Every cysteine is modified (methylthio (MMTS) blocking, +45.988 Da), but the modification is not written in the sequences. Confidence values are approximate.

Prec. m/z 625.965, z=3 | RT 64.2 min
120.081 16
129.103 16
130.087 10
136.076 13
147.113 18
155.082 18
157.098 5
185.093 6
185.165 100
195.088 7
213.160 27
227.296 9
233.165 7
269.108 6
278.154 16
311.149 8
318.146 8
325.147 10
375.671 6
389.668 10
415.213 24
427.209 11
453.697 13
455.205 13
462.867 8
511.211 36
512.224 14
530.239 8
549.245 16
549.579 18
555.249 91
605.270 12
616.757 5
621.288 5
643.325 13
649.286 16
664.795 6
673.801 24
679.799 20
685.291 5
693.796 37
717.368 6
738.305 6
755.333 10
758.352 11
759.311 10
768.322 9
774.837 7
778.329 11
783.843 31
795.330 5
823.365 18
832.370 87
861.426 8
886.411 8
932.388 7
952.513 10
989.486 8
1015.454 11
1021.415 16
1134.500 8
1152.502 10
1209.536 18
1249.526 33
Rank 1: LVPGYHGHEQDIDHMK
Confidence: confident, 99%
Explained intensity: 63%
Backbone bonds with an ion: 13 of 15
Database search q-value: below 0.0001
Specificity: one end was not made by the enzyme
Peak annotations: {"147.113": "y1", "278.154": "y2", "415.213": "y3", "530.239": "y4", "643.325": "y5", "758.352": "y6", "886.411": "y7", "1015.454": "y8", "1209.536": "y10", "605.270": "y10²⁺", "673.801": "y11²⁺", "755.333": "y12²⁺", "783.843": "y13²⁺", "832.370": "y14²⁺", "555.249": "y14³⁺", "213.160": "b2", "129.103": "y1-H2O", "130.087": "y1-NH3", "1134.500": "y9-H2O", "664.795": "y11-H2O²⁺", "774.837": "y13-H2O²⁺", "823.365": "y14-H2O²⁺", "185.165": "a2", "155.082": "PG internal", "195.088": "HG internal", "269.108": "HM internal", "318.146": "PGY internal", "455.205": "PGYH internal", "512.224": "PGYHG internal", "649.286": "PGYHGH internal", "136.076": "Imm-Y"}

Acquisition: Sampled organism(s): Arabidopsis thaliana. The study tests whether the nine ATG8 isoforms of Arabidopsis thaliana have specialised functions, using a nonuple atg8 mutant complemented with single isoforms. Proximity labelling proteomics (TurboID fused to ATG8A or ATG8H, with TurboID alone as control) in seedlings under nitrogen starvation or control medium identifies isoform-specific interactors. The enzyme used for digestion was trypsin. Instrument: Orbitrap Exploris 480; fragmentation: HCD.